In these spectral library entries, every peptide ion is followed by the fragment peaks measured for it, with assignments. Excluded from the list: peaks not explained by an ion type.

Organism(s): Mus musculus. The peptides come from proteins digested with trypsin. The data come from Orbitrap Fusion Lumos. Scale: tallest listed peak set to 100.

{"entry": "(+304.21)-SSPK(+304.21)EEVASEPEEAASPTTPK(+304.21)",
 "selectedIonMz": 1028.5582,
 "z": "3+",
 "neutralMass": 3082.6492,
 "masses": [548.372,1652.895,847.519,1436.823,1365.785,1266.716,1634.886,649.420,934.553,2008.036,2079.073,451.319,1523.854,356.144,1878.992,1624.905,1505.842,427.181,392.246,479.278,1431.762,305.214,750.468,227.102,2150.109,1076.629,199.107,631.408,1005.582,569.341,875.481,274.689],
 "heights": [100,41,39,24,23,21,15,14,13,13,12,12,11,9,8,8,8,8,7,7,7,7,6,6,5,5,5,4,4,4,3,3],
 "ann": ["y_2","b_10","y_5","b_8","b_7","b_6","b_10-H2O","y_3","y_6","b_13","b_14","y_1","b_9","int. EPE","b_12","a_10","b_9-H2O","int. PEEA","b_1","b_2","y_11","whole tag","y_4","int. EP","b_15","y_8","int. PT","y_3-H2O","y_7","b_5²⁺","b_11²⁺","y_2²⁺"]}
Estimated confidence: 0.99